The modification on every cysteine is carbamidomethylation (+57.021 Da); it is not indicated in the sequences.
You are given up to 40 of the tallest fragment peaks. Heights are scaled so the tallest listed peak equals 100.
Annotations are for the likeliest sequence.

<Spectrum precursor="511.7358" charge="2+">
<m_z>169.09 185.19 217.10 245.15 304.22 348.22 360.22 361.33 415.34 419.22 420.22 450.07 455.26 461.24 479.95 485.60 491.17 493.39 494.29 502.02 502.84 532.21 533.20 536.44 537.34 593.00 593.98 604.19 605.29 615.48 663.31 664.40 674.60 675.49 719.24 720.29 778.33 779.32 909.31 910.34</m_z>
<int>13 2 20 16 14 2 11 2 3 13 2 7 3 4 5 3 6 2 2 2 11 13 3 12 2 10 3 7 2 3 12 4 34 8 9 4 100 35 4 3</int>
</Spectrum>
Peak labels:
304.22 → y2 +ER
419.22 → y3 +D
532.21 → y4 +L
663.31 → y5 +M
778.33 → y6 +D
909.31 → y7 +M
455.26 → y7^2+
245.15 → b2 +LM
360.22 → b3 +D
491.17 → b4 +M
604.19 → b5 +L
719.24 → b6 +D
217.10 → a2
502.84 → parent-H2O^2+
361.33 → b3 isotope
420.22 → y3 isotope
533.20 → y4 isotope
605.29 → b5 isotope
664.40 → y5 isotope
720.29 → b6 isotope
779.32 → y6 isotope
910.34 → y7 isotope
Proposed sequence: LMDMLDER (very strong)
Mods: none
Chemical formula: C41H71N11O15S2
Precursor error: -0.2 ppm
Matched intensity: 72%
Backbone bonds with an ion: 6 of 7
Observed mass: 1021.457 Da

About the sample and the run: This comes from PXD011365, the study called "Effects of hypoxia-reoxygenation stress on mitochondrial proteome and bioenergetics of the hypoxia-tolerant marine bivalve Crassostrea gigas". The sample under study is from Magallana gigas. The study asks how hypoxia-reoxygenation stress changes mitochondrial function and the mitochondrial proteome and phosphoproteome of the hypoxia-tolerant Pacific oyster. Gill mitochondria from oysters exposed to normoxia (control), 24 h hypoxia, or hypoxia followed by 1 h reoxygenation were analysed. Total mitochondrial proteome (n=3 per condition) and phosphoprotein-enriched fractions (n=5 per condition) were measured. Sample conditions: material: gill mitochondria; extract: phosphoprotein-enriched mitochondrial proteins. Digest: trypsin. Fragment m/z values are accurate only to about 0.5.